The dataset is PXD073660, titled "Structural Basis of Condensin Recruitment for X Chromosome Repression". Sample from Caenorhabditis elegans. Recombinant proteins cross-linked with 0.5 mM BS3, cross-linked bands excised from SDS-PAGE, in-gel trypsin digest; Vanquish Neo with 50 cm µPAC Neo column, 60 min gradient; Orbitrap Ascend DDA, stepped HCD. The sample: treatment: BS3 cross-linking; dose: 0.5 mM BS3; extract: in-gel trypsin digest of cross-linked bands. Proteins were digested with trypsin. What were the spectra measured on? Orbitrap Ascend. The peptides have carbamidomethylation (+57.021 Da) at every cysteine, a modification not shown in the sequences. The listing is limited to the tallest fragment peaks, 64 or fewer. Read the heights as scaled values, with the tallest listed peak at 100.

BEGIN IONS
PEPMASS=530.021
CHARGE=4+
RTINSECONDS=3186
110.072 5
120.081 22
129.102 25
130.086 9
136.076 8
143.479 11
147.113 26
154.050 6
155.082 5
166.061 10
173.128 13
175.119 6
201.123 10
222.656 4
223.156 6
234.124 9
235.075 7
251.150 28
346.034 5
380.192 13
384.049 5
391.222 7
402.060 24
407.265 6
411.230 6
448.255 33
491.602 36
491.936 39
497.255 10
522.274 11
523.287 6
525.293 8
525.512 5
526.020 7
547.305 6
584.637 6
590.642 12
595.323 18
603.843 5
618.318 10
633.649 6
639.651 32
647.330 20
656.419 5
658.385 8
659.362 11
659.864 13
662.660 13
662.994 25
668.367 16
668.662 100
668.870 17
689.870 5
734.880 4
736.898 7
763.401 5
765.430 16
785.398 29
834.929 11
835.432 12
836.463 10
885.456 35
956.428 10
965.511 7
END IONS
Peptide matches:
1. ISM(ox)TVTDRIKGFDDDFIK | 0.99
Modifications: oxidation on M3 | Monoisotopic mass: 2116.0511 Da | Intensity explained: 40% | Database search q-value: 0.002 | Neutral mass: 2116.055 Da | Order taken from the database: D7-K10, G11-D15, F16-I17
Matched peaks: [(120.081, "imm F"), (129.102, "y(1)-H2O"), (130.086, "y(1)-NH3"), (147.113, "y(1)"), (173.128, "a(2)"), (201.123, "b(2)"), (407.265, "y(3)"), (525.512, "precursor-H2O++++"), (590.642, "y(15)+++"), (639.651, "y(16)+++"), (668.662, "y(17)+++"), (734.880, "y(12)++"), (785.398, "y(13)++"), (834.929, "y(14)++"), (835.432, "y(14)++ M+1"), (885.456, "y(15)++"), (956.428, "y(8)")]